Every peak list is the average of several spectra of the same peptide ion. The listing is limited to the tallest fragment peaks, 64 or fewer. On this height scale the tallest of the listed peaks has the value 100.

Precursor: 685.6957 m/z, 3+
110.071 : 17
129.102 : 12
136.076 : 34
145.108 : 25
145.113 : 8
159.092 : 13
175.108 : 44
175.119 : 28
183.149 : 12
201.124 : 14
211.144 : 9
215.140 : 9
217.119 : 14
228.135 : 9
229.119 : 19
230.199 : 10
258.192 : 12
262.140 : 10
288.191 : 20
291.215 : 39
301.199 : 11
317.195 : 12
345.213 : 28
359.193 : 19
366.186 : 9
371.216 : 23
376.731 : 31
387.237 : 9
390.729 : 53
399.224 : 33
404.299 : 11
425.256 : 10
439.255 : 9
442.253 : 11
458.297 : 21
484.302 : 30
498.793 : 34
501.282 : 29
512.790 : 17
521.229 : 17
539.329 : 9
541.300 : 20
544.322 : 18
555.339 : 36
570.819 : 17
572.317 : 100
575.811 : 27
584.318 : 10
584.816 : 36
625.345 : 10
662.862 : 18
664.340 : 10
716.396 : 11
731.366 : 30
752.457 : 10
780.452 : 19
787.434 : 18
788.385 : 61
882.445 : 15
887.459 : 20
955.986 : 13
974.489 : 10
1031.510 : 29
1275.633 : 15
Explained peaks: {"y1": 175.119, "y3": 521.229, "y5": 731.366, "y5++": 366.186, "y6": 788.385, "y7": 887.459, "y8": 974.489, "y9": 1031.510, "y11": 1275.633, "b3++": 317.195, "b4": 780.452, "b4++": 390.729, "b5++": 439.255, "b6++": 512.790, "b7++": 541.300, "b8++": 584.816, "b10++": 662.862, "b8-H2O++": 575.811, "b9-H2O++": 625.345, "a4": 752.457, "Imm-W": 159.092, "intact tag": 145.108}
Proposed peptides:
1. [iTRAQ4plex]-ESK[iTRAQ4plex]FPFGSVGPLWC[Carbamidomethyl]R (99%)
Mods: an iTRAQ 4-plex tag on the N-terminus, an iTRAQ 4-plex tag on K3 and carbamidomethylation on C14; Chemical formula: C90[13C]6H143N23[15N]2O23S; Monoisotopic mass: 2054.0651 Da; Share of listed intensity explained: 36%; Bond coverage: 10 of 14

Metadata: The sample material stems from Plasmodium falciparum. Fragmentation mode: HCD.